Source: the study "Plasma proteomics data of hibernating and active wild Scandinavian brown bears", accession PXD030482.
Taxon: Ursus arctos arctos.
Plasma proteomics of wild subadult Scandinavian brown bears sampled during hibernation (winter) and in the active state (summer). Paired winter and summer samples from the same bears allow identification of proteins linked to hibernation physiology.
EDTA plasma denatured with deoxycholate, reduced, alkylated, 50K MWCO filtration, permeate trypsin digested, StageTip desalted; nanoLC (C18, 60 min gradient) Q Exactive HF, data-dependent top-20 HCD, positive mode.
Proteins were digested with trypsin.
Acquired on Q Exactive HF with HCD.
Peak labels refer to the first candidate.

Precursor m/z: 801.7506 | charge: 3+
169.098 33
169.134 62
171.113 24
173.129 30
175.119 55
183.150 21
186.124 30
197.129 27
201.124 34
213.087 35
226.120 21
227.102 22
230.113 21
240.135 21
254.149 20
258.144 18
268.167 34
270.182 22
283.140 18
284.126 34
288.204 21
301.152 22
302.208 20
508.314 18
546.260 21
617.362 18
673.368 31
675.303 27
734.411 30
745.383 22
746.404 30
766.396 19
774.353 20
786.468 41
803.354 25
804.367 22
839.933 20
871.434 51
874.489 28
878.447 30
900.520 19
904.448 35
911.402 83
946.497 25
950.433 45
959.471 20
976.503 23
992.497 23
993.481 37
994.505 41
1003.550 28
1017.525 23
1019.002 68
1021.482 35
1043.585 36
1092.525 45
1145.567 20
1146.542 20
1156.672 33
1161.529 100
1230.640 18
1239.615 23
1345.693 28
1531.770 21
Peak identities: y16^2 (1019.002) | y1 (175.119) | y14^2 (904.448) | b3 (268.167) | y6 (746.404) | y11 (1345.693) | y7 (874.489) | y8 (1003.550) | b2 (171.113) | y12 (1531.770) | y2 (288.204) | y19^2 (1145.567) | internal GPV (254.149) | y13^2 (839.933) | y15-H2O^2 (959.471) | y12^2 (766.396) | y5 (617.362)
Peptide matches:
1. IGPVTQEFWDNLEKETEVLR 90%
Calculated mass: 2402.2118 Da; Mass error: +7.6 ppm; Matched intensity: 25%; Backbone bonds with an ion: 14 of 19; Peptide ends: one end was not made by the enzyme